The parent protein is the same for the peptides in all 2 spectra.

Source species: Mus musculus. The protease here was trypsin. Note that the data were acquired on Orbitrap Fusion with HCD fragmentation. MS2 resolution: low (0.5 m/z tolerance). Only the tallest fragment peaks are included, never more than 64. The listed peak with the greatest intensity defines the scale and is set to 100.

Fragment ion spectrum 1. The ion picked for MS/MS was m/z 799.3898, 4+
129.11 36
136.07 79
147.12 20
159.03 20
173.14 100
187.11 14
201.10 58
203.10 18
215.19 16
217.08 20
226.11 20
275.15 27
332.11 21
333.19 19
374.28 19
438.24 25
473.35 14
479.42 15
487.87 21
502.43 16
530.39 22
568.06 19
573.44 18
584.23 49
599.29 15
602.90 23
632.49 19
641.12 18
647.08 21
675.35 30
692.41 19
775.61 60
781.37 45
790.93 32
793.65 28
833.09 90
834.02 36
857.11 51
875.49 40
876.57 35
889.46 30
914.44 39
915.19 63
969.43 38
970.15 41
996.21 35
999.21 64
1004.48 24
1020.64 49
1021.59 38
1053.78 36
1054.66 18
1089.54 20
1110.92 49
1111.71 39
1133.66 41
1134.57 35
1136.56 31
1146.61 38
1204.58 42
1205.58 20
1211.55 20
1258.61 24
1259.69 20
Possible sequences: {"TVFRQENVDDYYDTGEELGSGQFAVVKK": "confident, 99%"}
Peak identities:
a2: 173.14
y16^2: 833.09
immonium Y: 136.07
y26^3: 999.21
y15^2: 775.61
b2: 201.10
y20^2: 1110.92
y10: 1020.64
b10: 1204.58
y11: 1133.66
b7: 875.49
y17^2: 914.44
y10 iso1: 1021.59
y1-H2O: 129.11
y19^2: 1053.78
y11 iso1: 1134.57
y18^2: 996.21
y8: 876.57
y2: 275.15
b7^2: 438.24
b10^2: 602.90
b8^2: 487.87
b10 iso1: 1205.58
y1: 147.12
b9: 1089.54
y3: 374.28
y4: 473.35

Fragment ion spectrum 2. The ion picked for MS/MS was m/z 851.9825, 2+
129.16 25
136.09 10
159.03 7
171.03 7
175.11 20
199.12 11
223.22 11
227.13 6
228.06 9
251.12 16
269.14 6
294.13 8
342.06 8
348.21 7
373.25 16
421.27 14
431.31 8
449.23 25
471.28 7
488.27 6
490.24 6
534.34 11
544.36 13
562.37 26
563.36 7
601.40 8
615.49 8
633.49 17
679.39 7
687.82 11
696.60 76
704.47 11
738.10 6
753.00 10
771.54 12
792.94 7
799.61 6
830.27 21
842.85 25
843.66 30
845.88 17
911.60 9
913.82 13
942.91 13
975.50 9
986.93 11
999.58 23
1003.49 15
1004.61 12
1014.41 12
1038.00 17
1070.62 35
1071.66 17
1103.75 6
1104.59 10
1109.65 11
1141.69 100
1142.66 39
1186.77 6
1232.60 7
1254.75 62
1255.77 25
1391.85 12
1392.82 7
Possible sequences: {"TPLHLAANNGILDVVR": "confident, 99%"}
Peak identities:
y11: 1141.69
y13^2: 696.60
y12: 1254.75
y11 iso1: 1142.66
y10: 1070.62
b5: 562.37
b4: 449.23
precursor-H2O^2: 842.85
y12 iso1: 1255.77
y9: 999.58
y1: 175.11
y10 iso1: 1071.66
b6: 633.49
y3: 373.25
a4: 421.27
b5-H2O: 544.36
y13: 1391.85
y7: 771.54
b2: 199.12
b7: 704.47
a5: 534.34
y14^2: 753.00
y5: 601.40
b3-H2O: 294.13
b6-H2O: 615.49
b4-H2O: 431.31
y13 iso1: 1392.82
b5 iso1: 563.36
a2: 171.03
y4-NH3: 471.28
y4: 488.27

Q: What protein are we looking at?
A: Death-associated protein kinase 1 (Dapk1, Q80YE7).

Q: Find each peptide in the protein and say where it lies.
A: TVFRQENVDDYYDTGEELGSGQFAVVKK (2-29), TPLHLAANNGILDVVR (612-627).

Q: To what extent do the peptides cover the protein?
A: Covered: 44 of 1442 residues = 3%.